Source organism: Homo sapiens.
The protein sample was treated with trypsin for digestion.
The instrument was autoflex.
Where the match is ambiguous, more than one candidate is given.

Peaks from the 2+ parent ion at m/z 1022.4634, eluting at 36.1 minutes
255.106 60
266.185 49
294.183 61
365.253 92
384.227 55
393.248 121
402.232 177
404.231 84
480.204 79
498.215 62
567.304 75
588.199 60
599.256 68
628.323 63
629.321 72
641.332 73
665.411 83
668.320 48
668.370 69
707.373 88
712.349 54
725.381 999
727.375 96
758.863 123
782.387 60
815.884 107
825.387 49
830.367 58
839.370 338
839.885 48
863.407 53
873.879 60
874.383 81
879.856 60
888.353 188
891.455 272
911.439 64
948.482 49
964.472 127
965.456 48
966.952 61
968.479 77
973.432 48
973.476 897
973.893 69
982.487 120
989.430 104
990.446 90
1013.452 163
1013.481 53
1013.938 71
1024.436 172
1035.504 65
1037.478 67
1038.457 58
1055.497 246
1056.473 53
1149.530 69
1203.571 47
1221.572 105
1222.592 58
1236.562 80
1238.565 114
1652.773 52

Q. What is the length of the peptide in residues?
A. Length: 20 residues.

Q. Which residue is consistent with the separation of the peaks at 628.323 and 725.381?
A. Between the peaks lies a gap of 97.058, matching proline (P), for which the residue mass is 97.053.

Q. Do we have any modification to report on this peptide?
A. Yes, record phosphorylation on S13.

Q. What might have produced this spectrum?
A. PPVVSSTNEGSPS(+79.97)PPEPTGK
ID confidence: 0.99

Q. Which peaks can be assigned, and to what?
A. 266.185 = a3, 294.183 = b3, 365.253 = a4, 384.227 = y4-H2O, 393.248 = b4, 402.232 = y4, 567.304 = b6, 628.323 = y6, 668.370 = b7, 707.373 = y7-H2O, 725.381 = y7, 874.383 = y8-H2O, 891.455 = y9-H3PO4, 911.439 = b9, 968.479 = b10, 973.476 = precursor-H3PO4(2+), 989.430 = y9, 1013.452 = precursor-H2O(2+), 1013.938 = precursor-NH3(2+), 1035.504 = y11-H3PO4, 1037.478 = b11-H2O, 1038.457 = b11-NH3, 1055.497 = b11, 1221.572 = b13-H3PO4, 1652.773 = y17-H3PO4

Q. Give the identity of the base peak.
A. What appears at m/z 725.381 is y7, namely the last 7 residues (PPEPTGK), charge 1+.

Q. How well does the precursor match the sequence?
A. The calculated m/z equals 1022.4672; accordingly, the error equals -3.7 ppm.

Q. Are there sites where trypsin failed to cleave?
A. Zero missed sites.